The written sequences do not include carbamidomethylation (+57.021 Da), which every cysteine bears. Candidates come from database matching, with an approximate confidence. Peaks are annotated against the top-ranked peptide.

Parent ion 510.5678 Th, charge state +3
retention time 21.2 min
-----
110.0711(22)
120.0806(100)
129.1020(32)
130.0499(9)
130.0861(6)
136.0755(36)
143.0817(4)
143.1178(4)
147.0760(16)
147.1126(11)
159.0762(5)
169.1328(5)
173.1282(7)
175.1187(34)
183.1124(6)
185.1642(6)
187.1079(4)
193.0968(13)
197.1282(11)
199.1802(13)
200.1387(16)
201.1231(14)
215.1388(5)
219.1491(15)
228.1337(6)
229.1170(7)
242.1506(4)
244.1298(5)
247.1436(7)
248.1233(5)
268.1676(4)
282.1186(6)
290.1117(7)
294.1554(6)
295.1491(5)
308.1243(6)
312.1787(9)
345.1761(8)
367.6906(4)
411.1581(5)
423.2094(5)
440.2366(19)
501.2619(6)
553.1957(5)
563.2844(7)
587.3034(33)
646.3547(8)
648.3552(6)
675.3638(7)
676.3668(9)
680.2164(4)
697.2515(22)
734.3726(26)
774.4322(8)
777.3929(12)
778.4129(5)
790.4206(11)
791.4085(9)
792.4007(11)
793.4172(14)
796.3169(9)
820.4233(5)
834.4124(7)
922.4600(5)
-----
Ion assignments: {"immonium H": 110.0711, "immonium F": 120.0806, "y1": 175.1187, "internal VF-CO": 219.1491, "internal VF": 247.1436, "b3": 282.1186, "y4++": 294.1554, "y2-NH3": 295.1491, "y2": 312.1787, "y5++": 367.6906, "b4": 411.1581, "y3-NH3": 423.2094, "y3": 440.2366, "y4": 587.3034, "b7": 697.2515, "y5": 734.3726, "b8": 796.3169}
Putative IDs:
1. GSHENGDVFFQHR, probability 99%
Modifications: none
Formula: C66H92N22O21
Mass error: +0.5 ppm
Share of listed intensity explained: 44%
Cleavages seen: 8 of 12
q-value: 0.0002
Residues whose order the peaks leave open: G1-H3, N5-D7

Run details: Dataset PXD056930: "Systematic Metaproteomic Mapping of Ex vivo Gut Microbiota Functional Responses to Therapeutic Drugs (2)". Ex vivo fecal microbiota cultured with drugs; proteins trypsin-digested; label-free nanoLC-MS/MS on C18 tip column, 1 h gradient, Orbitrap Exploris 480, DDA top-15 HCD. Sample conditions: organism: human gut metagenome; material: feces (ex vivo cultured gut microbiota). The protease used was trypsin. Peptides were fragmented with HCD and the spectra were recorded on Orbitrap Exploris 480.